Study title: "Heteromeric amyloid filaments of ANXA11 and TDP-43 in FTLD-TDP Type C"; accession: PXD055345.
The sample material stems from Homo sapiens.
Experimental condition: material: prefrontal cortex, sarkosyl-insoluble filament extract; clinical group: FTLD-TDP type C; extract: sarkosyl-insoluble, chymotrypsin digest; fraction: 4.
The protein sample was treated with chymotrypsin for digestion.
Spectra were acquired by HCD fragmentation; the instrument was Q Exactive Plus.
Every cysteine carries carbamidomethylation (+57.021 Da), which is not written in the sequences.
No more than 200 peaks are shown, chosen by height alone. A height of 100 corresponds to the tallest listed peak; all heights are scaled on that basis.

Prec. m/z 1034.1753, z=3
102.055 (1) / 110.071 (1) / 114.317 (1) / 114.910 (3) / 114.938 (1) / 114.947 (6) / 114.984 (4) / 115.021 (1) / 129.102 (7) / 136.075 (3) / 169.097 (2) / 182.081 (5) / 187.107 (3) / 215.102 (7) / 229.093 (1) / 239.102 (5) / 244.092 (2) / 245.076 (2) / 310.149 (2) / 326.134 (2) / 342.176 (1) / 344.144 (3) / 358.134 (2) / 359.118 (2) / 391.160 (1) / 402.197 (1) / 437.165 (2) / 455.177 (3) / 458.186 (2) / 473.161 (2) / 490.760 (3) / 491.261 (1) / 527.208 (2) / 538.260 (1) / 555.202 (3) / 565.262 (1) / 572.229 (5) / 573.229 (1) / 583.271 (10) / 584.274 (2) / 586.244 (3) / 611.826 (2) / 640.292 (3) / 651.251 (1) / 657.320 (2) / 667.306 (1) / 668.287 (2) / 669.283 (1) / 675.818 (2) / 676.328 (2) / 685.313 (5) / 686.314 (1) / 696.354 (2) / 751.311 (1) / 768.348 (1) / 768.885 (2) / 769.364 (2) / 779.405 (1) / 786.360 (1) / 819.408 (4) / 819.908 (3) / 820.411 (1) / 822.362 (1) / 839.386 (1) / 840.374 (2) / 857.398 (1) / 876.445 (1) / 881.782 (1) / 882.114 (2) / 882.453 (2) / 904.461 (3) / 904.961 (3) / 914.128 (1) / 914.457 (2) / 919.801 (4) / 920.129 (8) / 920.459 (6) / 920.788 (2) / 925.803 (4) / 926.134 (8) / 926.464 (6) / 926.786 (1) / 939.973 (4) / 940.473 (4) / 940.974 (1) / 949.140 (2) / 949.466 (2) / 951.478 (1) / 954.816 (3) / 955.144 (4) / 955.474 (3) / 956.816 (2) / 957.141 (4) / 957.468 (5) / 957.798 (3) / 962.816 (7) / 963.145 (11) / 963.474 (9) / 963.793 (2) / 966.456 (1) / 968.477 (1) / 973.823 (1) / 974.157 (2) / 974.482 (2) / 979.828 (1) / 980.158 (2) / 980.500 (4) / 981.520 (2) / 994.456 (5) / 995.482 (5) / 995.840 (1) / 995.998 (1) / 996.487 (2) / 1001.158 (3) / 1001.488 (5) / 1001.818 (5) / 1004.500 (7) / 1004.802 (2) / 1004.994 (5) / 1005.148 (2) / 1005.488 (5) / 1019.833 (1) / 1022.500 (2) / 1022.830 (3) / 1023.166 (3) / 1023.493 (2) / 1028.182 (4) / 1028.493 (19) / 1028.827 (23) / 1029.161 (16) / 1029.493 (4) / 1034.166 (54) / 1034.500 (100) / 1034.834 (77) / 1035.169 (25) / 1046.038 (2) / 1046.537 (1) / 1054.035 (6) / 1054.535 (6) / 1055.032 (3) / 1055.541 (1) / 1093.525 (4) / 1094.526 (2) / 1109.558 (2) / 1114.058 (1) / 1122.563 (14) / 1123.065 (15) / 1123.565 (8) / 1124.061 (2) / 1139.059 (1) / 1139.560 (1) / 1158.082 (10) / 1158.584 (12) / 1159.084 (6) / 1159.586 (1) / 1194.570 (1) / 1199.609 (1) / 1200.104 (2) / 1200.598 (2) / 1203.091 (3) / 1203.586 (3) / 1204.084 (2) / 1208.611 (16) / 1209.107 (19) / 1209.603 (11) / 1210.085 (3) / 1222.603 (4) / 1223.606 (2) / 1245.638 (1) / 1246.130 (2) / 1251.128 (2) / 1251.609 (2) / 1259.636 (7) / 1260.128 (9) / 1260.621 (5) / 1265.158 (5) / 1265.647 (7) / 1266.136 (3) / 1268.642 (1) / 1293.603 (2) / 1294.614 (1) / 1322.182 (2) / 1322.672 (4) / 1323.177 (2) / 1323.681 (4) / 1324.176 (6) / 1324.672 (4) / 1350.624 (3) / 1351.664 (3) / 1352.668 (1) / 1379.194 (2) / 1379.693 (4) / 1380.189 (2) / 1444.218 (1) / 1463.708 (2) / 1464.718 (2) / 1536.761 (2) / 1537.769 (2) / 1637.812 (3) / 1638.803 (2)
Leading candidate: VDENNLTAHVEAGITGQELERQLKESGY
Assignment confidence: high
Chemical formula: C131H210N38O49; Intensity explained: 52%; Bonds covered: 25 of 27; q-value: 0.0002; From protein: Alkyldihydroxyacetonephosphate synthase, peroxisomal (AGPS, O00116); Protein positions: 269-296; Protein's organism: Homo sapiens; Observed mass: 3099.504 Da
Fragment annotation:
102.055  immonium E
110.071  immonium H
136.075  immonium Y
182.081  y1
187.107  a2
215.102  b2
229.093  int. NN
239.102  y2
244.092  int. EN
245.076  int. DE
310.149  int. TAH
326.134  y3
342.176  int. NNL
344.144  b3
358.134  int. ENN
359.118  int. DEN
402.197  int. KESG
437.165  y4-H2O
455.177  y4
458.186  b4
473.161  int. DENN
490.760  y8++
491.261  y8++ M+1
538.260  b10-H2O++
555.202  b5-NH3
565.262  y5-H2O
572.229  b5
573.229  b5 M+1
583.271  y5
584.274  y5 M+1
611.826  y10++
657.320  a6
667.306  b6-H2O
668.287  b6-NH3
675.818  b13++
685.313  b6
686.314  b6 M+1
696.354  y6
768.348  b7-H2O
768.885  y13++
786.360  b7
819.408  y14++
819.908  y14++ M+1
820.411  y14++ M+2
839.386  b8-H2O
840.374  b8-NH3
857.398  b8
904.461  y16++
904.961  y16++ M+1
919.801  y25+++
920.129  y25+++ M+1
920.459  y25+++ M+2
920.788  y25+++ M+3
939.973  y17++
940.473  y17++ M+1
940.974  y17++ M+2
962.816  y26+++
963.145  y26+++ M+1
963.474  y26+++ M+2
966.456  a9
994.456  b9
1001.158  y27+++
1001.488  y27+++ M+1
1001.818  y27+++ M+2
1004.500  y18++
1004.994  y18++ M+1
1005.488  y18++ M+2
1028.493  p-NH3+++
1028.827  p-NH3+++ M+1
1029.161  p-NH3+++ M+2
1029.493  p-NH3+++ M+3
1054.035  y19++
1054.535  y19++ M+1
1055.032  y19++ M+2
1055.541  y19++ M+3
1093.525  b10
1094.526  b10 M+1
1109.558  y9
1114.058  y20-NH3++
1122.563  y20++
1123.065  y20++ M+1
1123.565  y20++ M+2
1124.061  y20++ M+3
1139.059  b21++
1139.560  b21++ M+1
1158.082  y21++
1158.584  y21++ M+1
1159.084  y21++ M+2
1159.586  y21++ M+3
1194.570  b22-NH3++
1199.609  y22-H2O++
1200.104  y22-H2O++ M+1
1200.598  y22-H2O++ M+2
1203.091  b22++
1203.586  b22++ M+1
1204.084  b22++ M+2
1208.611  y22++
1209.107  y22++ M+1
1209.603  y22++ M+2
1259.636  b23++
1260.128  b23++ M+1
1260.621  b23++ M+2
1265.158  y23++
1293.603  b12
1294.614  b12 M+1
1323.681  b24++
1324.176  b24++ M+1
1324.672  b24++ M+2
1350.624  b13
1379.194  y25++
1379.693  b25-NH3++
1380.189  b25-NH3++ M+1
1463.708  b14
1464.718  b14 M+1
1536.761  y13
1537.769  y13 M+1
1637.812  y14
1638.803  y14 M+1